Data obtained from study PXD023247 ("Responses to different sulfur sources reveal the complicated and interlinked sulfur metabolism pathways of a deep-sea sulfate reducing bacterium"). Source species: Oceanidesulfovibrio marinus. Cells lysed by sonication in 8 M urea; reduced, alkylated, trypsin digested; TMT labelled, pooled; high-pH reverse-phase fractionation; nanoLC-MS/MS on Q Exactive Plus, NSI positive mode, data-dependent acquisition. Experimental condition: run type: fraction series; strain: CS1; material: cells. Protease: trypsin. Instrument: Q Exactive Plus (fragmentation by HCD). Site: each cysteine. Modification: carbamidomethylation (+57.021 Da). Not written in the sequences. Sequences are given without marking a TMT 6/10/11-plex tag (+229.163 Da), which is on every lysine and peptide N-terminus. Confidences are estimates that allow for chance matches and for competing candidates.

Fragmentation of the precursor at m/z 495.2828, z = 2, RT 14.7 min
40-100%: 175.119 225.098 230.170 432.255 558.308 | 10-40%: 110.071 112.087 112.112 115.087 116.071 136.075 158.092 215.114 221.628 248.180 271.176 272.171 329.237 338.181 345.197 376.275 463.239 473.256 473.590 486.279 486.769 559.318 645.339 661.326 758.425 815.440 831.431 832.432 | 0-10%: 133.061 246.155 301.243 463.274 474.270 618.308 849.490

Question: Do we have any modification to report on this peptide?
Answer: No reportable modification.

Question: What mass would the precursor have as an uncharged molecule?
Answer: Multiplying (m/z − 1.00728) by 2 gives a neutral mass of 988.551 Da.

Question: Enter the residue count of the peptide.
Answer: It contains 7 residues.

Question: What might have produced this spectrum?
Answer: VNDSLGR (confident, 98%)

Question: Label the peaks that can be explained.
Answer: 112.087 imm R-17, 158.092 y1-17, 175.119 y1, 215.114 y2-17, 230.170 whole tag, 301.243 a1, 329.237 b1, 432.255 y4, 486.279 precursor-18^2, 486.769 precursor-17^2, 558.308 b3, 645.339 b4, 661.326 y6, 758.425 b5, 815.440 b6

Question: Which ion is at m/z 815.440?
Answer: m/z 815.440 is assigned as b6, that is, the first 6 residues (VNDSLG), charge 1+.